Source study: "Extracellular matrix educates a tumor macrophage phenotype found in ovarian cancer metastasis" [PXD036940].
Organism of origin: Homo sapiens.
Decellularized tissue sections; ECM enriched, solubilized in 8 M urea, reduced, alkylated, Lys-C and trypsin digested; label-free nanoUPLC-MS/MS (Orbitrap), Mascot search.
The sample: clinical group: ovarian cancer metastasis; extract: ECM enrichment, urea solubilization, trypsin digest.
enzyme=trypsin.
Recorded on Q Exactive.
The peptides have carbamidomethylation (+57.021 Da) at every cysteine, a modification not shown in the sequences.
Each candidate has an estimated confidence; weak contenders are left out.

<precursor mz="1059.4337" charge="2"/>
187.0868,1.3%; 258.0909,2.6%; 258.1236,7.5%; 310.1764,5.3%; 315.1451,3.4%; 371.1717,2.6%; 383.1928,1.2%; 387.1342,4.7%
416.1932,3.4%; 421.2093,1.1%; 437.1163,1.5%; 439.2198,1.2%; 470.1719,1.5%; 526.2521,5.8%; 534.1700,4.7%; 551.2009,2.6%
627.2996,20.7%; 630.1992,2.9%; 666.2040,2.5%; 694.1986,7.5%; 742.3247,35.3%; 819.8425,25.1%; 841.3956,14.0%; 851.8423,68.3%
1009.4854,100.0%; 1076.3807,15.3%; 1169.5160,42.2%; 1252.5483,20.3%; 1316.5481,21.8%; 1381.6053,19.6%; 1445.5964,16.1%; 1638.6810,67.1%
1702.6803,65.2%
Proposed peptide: AWGTPCEM[Oxidation]CPAVN[Deamidated]TSEYK (99%)
Monoisotopic mass: 2116.8540 Da
Explained intensity: 92%
Backbone bonds with an ion: 13 of 17
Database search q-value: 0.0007
Source protein: Fibrillin-1 (FBN1, P35555)
Taxon: Homo sapiens
Observed mass: 2116.853 Da
Residues the ladder does not order: A1-W2, P5-C6, P10-A11, Y17-K18
Fragment annotation:
- y9, 1009.4854
- y14^2+, 851.8423
- y14-CH4SO, 1638.6810
- y14, 1702.6803
- y10, 1169.5160
- y6, 742.3247
- y14-CH4SO^2+, 819.8425
- y11, 1316.5481
- y5, 627.2996
- y11-CH4SO, 1252.5483
- y12, 1445.5964
- y7, 841.3956
- b2, 258.1236
- internal PCEM[Oxidation]C, 694.1986
- y4, 526.2521
- y2, 310.1764
- internal PCEM[Oxidation], 534.1700
- internal PCE, 387.1342
- b3, 315.1451
- b4, 416.1932
- internal PC, 258.0909
- internal CEM[Oxidation], 437.1163
- y3, 439.2198
- internal PAVN[Deamidated], 383.1928
- y3-H2O, 421.2093